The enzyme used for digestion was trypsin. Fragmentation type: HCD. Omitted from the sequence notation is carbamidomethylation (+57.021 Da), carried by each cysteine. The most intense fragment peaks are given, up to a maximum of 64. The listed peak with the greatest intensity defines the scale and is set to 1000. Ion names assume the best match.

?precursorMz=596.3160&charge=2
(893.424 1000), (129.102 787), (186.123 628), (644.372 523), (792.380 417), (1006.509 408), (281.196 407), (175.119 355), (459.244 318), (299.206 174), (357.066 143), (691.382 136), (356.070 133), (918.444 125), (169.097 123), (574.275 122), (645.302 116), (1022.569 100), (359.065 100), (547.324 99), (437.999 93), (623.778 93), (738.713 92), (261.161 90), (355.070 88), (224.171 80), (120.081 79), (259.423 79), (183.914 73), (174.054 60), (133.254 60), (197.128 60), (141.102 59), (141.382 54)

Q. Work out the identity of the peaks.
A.
y1 +R: 175.119
y3 +FH: 459.244
y4 +D: 574.275
y5 +A: 645.302
y6 +F: 792.380
y7 +T: 893.424
y8 +I: 1006.509
b2 +GK: 186.123
b3 +I: 299.206
b5 +TF: 547.324
b2-NH3: 169.097
b3-H2O: 281.196
imm. F: 120.081

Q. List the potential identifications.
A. GKITFADFHR
P(correct): 99%

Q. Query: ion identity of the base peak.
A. The peak at m/z 893.424 comes from y7, that is, the last 7 residues (TFADFHR), charge 1+.

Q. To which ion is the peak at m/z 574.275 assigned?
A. m/z: 574.275 | Ion: y4 | Description: the last 4 residues (DFHR), charge 1+

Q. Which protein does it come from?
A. Lysophosphatidylcholine acyltransferase 1 (LPCAT1, Q8NF37), residues 469 to 478.